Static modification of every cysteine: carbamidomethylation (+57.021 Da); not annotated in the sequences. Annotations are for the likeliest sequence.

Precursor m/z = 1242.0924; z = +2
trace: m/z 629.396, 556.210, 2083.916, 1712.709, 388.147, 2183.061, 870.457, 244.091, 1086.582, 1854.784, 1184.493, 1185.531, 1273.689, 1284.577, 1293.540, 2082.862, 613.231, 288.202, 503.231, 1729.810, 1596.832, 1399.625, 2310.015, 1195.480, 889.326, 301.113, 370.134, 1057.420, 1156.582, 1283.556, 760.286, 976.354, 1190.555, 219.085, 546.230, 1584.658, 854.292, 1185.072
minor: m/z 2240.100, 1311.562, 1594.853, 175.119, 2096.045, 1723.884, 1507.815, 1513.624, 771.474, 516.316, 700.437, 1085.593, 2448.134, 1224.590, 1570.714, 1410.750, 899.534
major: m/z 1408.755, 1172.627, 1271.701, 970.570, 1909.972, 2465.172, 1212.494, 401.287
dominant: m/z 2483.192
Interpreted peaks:
  175.119 y1
  244.091 b2
  288.202 y2
  301.113 b3
  370.134 b4-H2O
  388.147 b4
  401.287 y3
  516.316 y4
  556.210 b5-H2O
  613.231 b6-H2O
  629.396 y5
  700.437 y6
  760.286 b7
  771.474 y7
  889.326 b8
  899.534 y8
  970.570 y9
  976.354 b9
  1057.420 b10-H2O
  1085.593 y10
  1172.627 y11
  1184.493 a11
  1185.072 y22(2+)
  1195.480 b11-NH3
  1212.494 b11
  1271.701 y12
  1293.540 b12-H2O
  1311.562 b12
  1408.755 y13
  1507.815 y14
  1513.624 b14
  1584.658 b15
  1594.853 y15
  1712.709 b16
  1723.884 y16
  1854.784 b18
  1909.972 y18
  2096.045 y19
  2183.061 y20
  2240.100 y21
  2483.192 prec
Candidate: NEGSWGEESVHVSDAQAAIDLLR
Confidence in the match: high, 99%
Modified residues: none | Cleavages seen: 21 of 22 | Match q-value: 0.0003 | Organism: Streptomyces rimosus | Observed mass: 2482.170 Da

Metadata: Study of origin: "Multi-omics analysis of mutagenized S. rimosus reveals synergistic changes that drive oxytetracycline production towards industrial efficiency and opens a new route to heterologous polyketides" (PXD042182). Species of origin: Streptomyces rimosus subsp. rimosus. Experimental condition: material: cells. The proteins underwent trypsin digestion. MS/MS acquired on Q Exactive HF. Note that fragments of known charge are reported as if singly charged.